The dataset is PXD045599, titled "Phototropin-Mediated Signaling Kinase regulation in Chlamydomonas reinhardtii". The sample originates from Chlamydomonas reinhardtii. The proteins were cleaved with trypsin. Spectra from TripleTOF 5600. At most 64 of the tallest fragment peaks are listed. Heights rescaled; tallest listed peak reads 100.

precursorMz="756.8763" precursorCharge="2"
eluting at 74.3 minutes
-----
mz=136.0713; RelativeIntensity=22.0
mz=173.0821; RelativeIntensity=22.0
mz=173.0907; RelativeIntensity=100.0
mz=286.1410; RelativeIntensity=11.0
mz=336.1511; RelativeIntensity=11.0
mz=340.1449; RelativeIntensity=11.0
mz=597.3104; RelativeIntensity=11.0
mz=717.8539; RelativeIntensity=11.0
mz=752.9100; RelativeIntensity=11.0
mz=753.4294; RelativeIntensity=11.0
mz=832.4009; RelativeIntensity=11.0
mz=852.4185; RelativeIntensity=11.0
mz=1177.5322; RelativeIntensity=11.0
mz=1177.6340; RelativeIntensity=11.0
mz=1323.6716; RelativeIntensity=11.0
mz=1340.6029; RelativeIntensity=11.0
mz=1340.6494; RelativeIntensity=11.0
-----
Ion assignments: 173.0907 -> y2 | 336.1511 -> y3 | 852.4185 -> b10 | 1340.6494 -> b14 | 286.1410 -> internal GLD
Possible identities: {"VNGGPAGEGLDPLYPG": 0.60}